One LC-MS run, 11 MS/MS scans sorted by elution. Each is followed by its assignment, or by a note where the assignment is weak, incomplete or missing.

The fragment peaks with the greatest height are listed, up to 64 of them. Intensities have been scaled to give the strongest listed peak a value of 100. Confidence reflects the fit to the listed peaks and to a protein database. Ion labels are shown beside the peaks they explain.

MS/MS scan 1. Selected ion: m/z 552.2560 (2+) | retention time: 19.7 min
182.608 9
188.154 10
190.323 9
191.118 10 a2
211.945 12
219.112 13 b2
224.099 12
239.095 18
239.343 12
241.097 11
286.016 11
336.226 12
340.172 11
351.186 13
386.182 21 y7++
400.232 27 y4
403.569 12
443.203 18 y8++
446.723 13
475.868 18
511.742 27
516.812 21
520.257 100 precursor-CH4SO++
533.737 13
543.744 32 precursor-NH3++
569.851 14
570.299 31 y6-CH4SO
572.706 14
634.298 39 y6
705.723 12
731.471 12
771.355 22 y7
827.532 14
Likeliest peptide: FANHSM(ox)PAGR
Assignment confidence: 90%
Modifications: oxidation on M6
Calculated monoisotopic mass: 1102.4978 Da
Matched intensity: 50%
Measured neutral mass: 1102.497 Da
Order taken from the database: F1-A2, S5-M6, P7-R10

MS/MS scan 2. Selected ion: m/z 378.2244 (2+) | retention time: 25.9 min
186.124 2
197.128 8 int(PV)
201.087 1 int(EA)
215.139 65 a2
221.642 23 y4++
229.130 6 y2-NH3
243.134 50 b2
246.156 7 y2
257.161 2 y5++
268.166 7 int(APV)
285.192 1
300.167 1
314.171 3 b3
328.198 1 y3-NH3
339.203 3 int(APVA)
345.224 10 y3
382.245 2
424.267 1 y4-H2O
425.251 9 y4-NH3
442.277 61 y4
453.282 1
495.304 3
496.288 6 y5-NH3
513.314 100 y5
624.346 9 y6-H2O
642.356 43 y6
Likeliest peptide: LEAPVAR
Assignment confidence: 99%
Modifications: none
Calculated monoisotopic mass: 754.4337 Da
Matched intensity: 98%
Measured neutral mass: 754.434 Da
Order taken from the database: A6-R7

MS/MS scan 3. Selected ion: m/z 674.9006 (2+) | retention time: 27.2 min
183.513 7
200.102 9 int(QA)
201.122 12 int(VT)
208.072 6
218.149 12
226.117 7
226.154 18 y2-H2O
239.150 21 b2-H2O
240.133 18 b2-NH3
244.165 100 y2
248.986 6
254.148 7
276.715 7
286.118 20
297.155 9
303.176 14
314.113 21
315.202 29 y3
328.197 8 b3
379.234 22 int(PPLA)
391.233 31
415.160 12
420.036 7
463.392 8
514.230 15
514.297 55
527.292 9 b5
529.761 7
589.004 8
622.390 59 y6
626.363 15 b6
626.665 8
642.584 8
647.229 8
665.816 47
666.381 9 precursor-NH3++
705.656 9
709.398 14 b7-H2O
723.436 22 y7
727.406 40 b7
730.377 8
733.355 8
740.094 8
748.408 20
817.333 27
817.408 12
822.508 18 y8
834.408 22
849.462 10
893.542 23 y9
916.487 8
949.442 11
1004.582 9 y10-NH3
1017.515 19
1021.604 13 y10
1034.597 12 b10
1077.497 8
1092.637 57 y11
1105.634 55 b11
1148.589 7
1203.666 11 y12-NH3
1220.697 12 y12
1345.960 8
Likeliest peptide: KQAQAVTPPLAPK
Assignment confidence: 99%
Modifications: none
Calculated monoisotopic mass: 1347.7874 Da
Matched intensity: 54%
Measured neutral mass: 1347.787 Da
Order taken from the database: P8-L10, P12-K13

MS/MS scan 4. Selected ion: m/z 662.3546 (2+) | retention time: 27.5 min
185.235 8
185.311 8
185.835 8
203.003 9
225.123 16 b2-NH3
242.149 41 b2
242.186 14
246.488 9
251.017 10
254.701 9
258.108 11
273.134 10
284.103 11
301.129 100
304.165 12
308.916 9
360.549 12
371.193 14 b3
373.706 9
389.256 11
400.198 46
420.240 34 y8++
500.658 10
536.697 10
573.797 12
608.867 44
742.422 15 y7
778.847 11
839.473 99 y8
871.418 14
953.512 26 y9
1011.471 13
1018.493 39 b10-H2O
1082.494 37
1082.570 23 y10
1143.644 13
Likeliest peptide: LQENPPTAGQIR
Assignment confidence: 90%
Modifications: none
Calculated monoisotopic mass: 1322.6943 Da
Matched intensity: 40%
Measured neutral mass: 1322.695 Da
Order taken from the database: L1-Q2, P6-R12

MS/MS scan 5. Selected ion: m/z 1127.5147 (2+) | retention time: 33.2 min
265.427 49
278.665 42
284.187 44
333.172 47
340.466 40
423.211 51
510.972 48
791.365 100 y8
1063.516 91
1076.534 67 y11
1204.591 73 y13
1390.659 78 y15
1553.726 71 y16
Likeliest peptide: IADDTGGAYGEGASVVSAGENSAR
Assignment confidence: 60%
Measured neutral mass: 2253.015 Da

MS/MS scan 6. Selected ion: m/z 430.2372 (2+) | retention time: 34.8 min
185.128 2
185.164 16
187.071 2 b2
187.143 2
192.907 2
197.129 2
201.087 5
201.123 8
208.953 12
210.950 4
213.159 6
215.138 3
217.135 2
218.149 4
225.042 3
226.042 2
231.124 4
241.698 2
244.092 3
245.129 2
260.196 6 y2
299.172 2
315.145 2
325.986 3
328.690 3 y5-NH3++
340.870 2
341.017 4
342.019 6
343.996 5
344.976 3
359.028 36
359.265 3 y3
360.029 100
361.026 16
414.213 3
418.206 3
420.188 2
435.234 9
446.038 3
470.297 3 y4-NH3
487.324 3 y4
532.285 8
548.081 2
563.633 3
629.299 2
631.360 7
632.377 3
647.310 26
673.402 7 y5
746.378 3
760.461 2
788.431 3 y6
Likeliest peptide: ADWQVLK
Assignment confidence: 90%
Modifications: none
Calculated monoisotopic mass: 858.4600 Da
Matched intensity: 8%
Measured neutral mass: 858.460 Da
Order taken from the database: L6-K7

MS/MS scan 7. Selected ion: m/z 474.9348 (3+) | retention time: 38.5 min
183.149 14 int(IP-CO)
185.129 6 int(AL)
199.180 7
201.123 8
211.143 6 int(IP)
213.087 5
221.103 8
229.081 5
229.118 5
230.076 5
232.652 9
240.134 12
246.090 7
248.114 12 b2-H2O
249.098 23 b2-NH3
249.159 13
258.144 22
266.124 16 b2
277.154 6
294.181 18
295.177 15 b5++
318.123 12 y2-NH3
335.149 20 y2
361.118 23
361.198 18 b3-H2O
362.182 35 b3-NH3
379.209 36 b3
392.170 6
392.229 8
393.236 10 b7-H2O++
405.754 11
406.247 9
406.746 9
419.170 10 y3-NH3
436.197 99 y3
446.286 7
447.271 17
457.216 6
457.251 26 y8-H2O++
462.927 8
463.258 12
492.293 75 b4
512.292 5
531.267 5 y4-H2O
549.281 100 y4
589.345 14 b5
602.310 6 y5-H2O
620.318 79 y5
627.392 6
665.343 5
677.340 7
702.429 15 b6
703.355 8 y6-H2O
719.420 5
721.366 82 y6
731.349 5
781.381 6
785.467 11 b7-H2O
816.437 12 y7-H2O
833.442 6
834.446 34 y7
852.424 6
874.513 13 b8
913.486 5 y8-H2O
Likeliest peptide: QHLIPLTALTC(cam)R
Assignment confidence: 99%
Modifications: carbamidomethylation on C11
Calculated monoisotopic mass: 1421.7813 Da
Matched intensity: 73%
Measured neutral mass: 1421.783 Da
Order taken from the database: Q1-H2, C11-R12

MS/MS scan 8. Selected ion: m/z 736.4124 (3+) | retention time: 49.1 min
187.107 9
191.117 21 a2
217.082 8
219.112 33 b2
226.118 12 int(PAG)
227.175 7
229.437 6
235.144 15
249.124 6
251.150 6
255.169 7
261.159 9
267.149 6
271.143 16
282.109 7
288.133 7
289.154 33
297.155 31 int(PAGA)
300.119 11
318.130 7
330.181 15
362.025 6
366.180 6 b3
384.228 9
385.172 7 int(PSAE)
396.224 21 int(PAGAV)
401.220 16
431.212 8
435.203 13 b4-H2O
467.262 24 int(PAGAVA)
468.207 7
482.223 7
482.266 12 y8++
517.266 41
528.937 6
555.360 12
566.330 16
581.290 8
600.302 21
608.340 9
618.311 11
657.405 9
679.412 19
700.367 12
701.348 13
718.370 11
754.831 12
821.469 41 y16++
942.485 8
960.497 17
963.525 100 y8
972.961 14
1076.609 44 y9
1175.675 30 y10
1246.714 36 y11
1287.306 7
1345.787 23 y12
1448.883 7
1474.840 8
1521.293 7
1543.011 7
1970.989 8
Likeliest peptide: FAFSLPAGAVAVLPSAEIKYR
Assignment confidence: 90%
Modifications: none
Calculated monoisotopic mass: 2206.2150 Da
Matched intensity: 47%
Measured neutral mass: 2206.215 Da
Order taken from the database: F1-A2, S4-L5, P6-A9, P14-R21

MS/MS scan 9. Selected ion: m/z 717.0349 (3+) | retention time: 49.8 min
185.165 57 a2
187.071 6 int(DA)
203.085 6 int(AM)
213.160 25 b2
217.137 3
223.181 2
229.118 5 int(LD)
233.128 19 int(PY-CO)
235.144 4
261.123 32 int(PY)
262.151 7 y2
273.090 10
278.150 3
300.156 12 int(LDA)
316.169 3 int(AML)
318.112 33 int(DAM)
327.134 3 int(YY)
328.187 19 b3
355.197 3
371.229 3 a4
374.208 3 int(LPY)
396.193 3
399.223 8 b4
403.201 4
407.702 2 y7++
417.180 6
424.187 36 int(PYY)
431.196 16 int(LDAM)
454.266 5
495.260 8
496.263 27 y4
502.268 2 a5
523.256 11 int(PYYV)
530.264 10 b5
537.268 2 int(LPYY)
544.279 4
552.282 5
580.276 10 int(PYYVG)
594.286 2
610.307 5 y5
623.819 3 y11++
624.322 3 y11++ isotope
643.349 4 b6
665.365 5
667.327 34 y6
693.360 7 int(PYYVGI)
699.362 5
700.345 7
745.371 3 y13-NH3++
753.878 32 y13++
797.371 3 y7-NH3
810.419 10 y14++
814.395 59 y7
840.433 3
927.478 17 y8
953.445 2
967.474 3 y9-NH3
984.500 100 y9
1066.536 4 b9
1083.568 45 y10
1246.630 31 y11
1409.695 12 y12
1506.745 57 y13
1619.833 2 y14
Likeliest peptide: VLDAMLPYYVGIFGNPHSR
Assignment confidence: 99%
Modifications: none
Calculated monoisotopic mass: 2148.0826 Da
Matched intensity: 91%
Measured neutral mass: 2148.083 Da
Order taken from the database: V1-L2, P16-H17, S18-R19

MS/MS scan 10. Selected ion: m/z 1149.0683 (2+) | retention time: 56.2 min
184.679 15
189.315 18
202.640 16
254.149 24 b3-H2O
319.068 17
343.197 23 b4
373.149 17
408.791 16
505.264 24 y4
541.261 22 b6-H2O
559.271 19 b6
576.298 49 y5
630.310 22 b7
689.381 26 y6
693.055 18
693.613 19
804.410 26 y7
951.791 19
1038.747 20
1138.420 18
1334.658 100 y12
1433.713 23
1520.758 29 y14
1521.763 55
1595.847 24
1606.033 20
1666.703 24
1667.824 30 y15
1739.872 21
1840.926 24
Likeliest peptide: ATVADTAFSVWSSAVDIAEQTK
Assignment confidence: 90%
Modifications: none
Calculated monoisotopic mass: 2296.1223 Da
Matched intensity: 51%
Measured neutral mass: 2296.122 Da
Order taken from the database: A1-A4, D5-T6, S9-V10, W11-V15, E19-K22

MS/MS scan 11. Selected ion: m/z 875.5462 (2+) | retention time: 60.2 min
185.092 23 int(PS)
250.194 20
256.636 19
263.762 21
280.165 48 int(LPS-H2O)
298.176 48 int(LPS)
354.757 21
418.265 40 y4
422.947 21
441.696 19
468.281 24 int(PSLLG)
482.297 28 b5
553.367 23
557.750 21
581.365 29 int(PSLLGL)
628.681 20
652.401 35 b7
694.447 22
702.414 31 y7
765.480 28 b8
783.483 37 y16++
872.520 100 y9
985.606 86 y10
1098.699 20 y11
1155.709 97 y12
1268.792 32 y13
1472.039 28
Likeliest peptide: ALPSLLGLLGLNAVAISK
Assignment confidence: 90%
Modifications: none
Calculated monoisotopic mass: 1749.0764 Da
Matched intensity: 75%
Measured neutral mass: 1749.078 Da
Order taken from the database: A1-L2, P3-L5, G10-L11, N12-V14, A15-K18

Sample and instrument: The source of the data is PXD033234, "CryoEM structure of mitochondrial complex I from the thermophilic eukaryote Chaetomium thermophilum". Biological source: Thermochaetoides thermophila. Sample details: material: purified mitochondrial complex I. Enzyme used for proteolysis: trypsin. The measurements used Orbitrap Fusion Lumos as the mass spectrometer and HCD for fragmentation.